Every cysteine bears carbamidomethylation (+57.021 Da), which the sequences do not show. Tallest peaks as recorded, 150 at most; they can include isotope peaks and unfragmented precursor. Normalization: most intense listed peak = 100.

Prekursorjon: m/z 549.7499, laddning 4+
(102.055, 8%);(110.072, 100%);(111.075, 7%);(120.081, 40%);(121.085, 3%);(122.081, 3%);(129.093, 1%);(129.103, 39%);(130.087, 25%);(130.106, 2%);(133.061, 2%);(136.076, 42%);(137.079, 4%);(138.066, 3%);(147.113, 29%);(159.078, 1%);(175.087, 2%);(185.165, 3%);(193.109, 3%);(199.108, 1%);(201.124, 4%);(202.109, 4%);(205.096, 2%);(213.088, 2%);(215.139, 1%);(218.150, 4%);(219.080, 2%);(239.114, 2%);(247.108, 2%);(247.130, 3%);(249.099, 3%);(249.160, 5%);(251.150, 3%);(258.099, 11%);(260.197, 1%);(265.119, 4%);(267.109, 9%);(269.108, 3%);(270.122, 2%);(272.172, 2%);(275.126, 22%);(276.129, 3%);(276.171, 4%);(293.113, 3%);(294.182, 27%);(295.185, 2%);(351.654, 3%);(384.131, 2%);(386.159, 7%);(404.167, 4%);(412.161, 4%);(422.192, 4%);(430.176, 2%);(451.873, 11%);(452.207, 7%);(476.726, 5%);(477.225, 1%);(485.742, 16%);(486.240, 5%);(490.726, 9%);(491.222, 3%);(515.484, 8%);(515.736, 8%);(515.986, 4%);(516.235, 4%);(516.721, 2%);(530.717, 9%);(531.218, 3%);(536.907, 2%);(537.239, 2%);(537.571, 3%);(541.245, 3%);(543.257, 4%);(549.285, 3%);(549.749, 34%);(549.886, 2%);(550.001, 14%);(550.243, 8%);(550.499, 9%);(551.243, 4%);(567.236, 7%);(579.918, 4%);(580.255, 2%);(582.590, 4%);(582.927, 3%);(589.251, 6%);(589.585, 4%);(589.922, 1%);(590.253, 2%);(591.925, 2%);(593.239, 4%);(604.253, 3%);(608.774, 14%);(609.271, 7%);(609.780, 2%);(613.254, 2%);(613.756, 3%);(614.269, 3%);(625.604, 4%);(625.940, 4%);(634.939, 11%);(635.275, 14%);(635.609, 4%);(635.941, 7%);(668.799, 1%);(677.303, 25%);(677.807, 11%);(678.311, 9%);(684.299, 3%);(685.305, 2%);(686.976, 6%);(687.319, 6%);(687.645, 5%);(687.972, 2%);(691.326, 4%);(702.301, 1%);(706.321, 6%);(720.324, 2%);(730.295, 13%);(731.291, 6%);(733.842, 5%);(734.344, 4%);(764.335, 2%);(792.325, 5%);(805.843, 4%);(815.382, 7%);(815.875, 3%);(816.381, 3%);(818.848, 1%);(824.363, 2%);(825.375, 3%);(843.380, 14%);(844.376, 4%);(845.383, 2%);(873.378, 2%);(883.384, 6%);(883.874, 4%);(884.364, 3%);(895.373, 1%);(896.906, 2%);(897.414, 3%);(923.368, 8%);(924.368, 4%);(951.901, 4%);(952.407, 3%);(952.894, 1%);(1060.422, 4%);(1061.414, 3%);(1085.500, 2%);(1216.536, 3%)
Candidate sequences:
1) HHEYYLHMDGRGNYEFK | 99%
PTMs: none; Explained intensity: 76%; Bonds covered: 14 of 16; Residues the ladder does not order: G10-R11, G12-N13
Ion assignments: imm(H) 110.072 | imm(Y) 136.076 | imm(F) 120.081 | y1-H2O 129.103 | precursor(4+) 549.749 | y1 147.113 | y2 294.182 | y11(2+) 677.303 | y1-NH3 130.087 | b2 275.126 | y8(2+) 485.742 | b15(3+) iso1 635.275 | precursor(4+) iso1 550.001 | b6 843.380 | y10(2+) 608.774 | b5 730.295 | y11(3+) 451.873 | b15(3+) 634.939 | y11(2+) iso1 677.807 | b7(2+) 490.726 | y11(2+) iso2 678.311 | int. HE 267.109 | y16(4+) iso1 515.736 | y16(4+) 515.484 | imm(E) 102.055 | y13(2+) 815.382 | b3-H2O 386.159 | y10(2+) iso1 609.271 | b15(3+) iso3 635.941 | y11(3+) iso1 452.207 | b4 567.236 | imm(H) iso1 111.075 | y16(3+) 686.976 | b5 iso1 731.291 | y8(2+) iso1 486.240 | y12(2+) 733.842 | y9(2+) 543.257 | y16(4+) iso3 516.235 | imm(Y) iso1 137.079 | b3 404.167 | y2-H2O 276.171 | y12(2+) iso1 734.344 | b15(3+) iso2 635.609 | int. EY-CO 265.119 | b6 iso1 844.376 | b15(2+) 951.901 | y16(4+) iso2 515.986 | int. HEYY 593.239 | b13(2+) 805.843 | b6(2+) 422.192 | int. HEY-H2O 412.161 | y10 1216.536 | b2(2+) 138.066 | int. HM 269.108 | int. EY 293.113 | int. LH 251.150 | b9(2+) 613.756 | a2 247.130 | int. HE-H2O 249.099 | b13(3+) 537.571 | b15(2+) iso1 952.407 | b2 iso1 276.129 | imm(F) iso1 121.085 | b6-H2O 825.375 | y14(2+) iso1 897.414 | int. HE-CO 239.114 | b6 iso2 845.383 | y2 iso1 295.185 | b14(3+) 591.925 | y1-H2O iso1 130.106 | b11(2+) 720.324 | y14(2+) 896.906 | y9 1085.500 | int. HEY 430.176 | y11-NH3(2+) 668.799 | a5 702.301

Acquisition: The sample comes from Homo sapiens. Sample details: method: Q Exactive, LC-MS/MS. Proteolysis was carried out with trypsin. Precursor fragmentation: HCD.